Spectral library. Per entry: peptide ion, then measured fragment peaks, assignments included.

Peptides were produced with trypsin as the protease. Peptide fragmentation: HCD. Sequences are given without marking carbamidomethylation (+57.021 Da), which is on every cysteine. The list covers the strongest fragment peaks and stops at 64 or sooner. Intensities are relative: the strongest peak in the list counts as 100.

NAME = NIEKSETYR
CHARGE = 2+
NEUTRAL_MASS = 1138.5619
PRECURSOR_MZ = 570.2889
|Product m/z|height [%]|Ion|
|---:|---:|---:|
|120.080|2||
|126.921|4||
|129.103|36||
|155.118|4||
|173.129|20||
|175.119|12|y1|
|183.112|8||
|198.807|3||
|200.139|92|a2|
|201.124|3||
|211.107|3|b2-NH3|
|228.134|27|b2|
|240.135|18|internal EK-H2O|
|258.146|2|internal EK|
|298.137|2||
|328.761|2||
|340.152|3|b3-NH3|
|357.177|10|b3|
|392.205|8|y6++|
|439.229|9|y3|
|447.719|14|y7-H2O++|
|456.726|10|y7++|
|509.250|3||
|513.266|9|y8++|
|518.263|24||
|531.329|3||
|561.285|3|precursor-H2O++|
|561.778|20|precursor-NH3++|
|564.286|3||
|568.274|13|y4|
|637.299|3|y5-H2O|
|655.304|55|y5|
|656.297|3||
|678.393|4||
|690.300|3||
|721.797|3||
|783.399|48|y6|
|790.388|3||
|807.439|4||
|865.435|7||
|866.426|10||
|894.430|8|y7-H2O|
|895.414|3|y7-NH3|
|912.442|100|y7|
$$$$
Conf.: almost certain

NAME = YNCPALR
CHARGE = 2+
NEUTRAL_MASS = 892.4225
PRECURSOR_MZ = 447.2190
|Product m/z|height [%]|Ion|
|---:|---:|---:|
|120.081|3||
|127.197|3||
|129.103|6||
|132.077|2||
|133.044|11|imm C(cam)|
|136.076|100|imm Y|
|142.948|2||
|147.044|5||
|147.113|5||
|149.023|7||
|157.134|41|internal AL-CO|
|157.148|2||
|169.098|3|internal PA|
|175.119|17|y1|
|185.129|31|internal AL|
|191.081|2||
|215.140|2||
|228.650|6|y4++|
|233.092|18||
|250.117|3|a2|
|261.087|11|b2-NH3|
|275.081|2|internal NC|
|276.157|2||
|278.114|28|b2|
|288.203|5|y2|
|295.138|3||
|299.660|6||
|303.375|7||
|308.665|9|y5++|
|319.163|7||
|329.128|3|internal CPA|
|359.028|3||
|359.240|9|y3|
|361.029|11||
|362.172|2||
|438.145|6|b3|
|439.217|6||
|439.274|2||
|456.293|78|y4|
|491.213|5||
|540.269|2||
|599.298|6|y5-NH3|
|616.324|62|y5|
|637.322|21||
|690.339|2||
|708.358|21||
|713.342|19|y6-NH3|
|730.369|30|y6|
$$$$
Conf.: almost certain